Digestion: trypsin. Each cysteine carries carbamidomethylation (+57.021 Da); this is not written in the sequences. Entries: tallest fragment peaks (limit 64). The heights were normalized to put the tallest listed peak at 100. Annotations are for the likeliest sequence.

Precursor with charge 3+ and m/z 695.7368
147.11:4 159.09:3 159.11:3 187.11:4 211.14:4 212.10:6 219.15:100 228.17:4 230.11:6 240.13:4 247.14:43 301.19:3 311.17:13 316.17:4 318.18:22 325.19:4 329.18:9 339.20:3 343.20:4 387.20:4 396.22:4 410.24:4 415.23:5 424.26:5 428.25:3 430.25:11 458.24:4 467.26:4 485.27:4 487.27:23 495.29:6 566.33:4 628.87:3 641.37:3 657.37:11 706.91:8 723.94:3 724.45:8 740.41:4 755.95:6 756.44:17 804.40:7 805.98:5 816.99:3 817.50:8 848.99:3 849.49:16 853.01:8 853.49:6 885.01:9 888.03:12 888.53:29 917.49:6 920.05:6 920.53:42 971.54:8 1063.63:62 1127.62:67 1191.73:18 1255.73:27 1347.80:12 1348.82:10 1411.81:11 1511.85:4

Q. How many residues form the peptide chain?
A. Residue count: 20.

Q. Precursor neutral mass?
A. Using (m/z − 1.00728) × 3, the mass is 2084.189 Da.

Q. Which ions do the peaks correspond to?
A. y1 = 147.11, y3 = 430.25, y4 = 487.27, y6 = 657.37, y7 = 804.40, y8 = 917.49, y10 = 1127.62, y11 = 1255.73, y13 = 1411.81, y14^2 = 755.95, y16^2 = 848.99, y18^2 = 920.05, b2 = 247.14, b3 = 318.18, y2-17 = 316.17, y7-64 = 740.41, y8-64 = 853.49, y10-64 = 1063.63, y11-64 = 1191.73, y14-64^2 = 723.94, y16-64^2 = 816.99, y18-64^2 = 888.03, b5-18 = 458.24, a2 = 219.15, int SV-28 = 159.11, int SV = 187.11, int PL = 211.14, int AAS-18 = 212.10, int VK = 228.17, int AAS = 230.11, int GIGP = 325.19, int VAAS = 329.18, int SVVG = 343.20, int PLLM(+15.99)GI = 641.37, imm W = 159.09

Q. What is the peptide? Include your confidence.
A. FVAASVVGVKPLLM(+15.99)GIGPWK (confidence 0.99)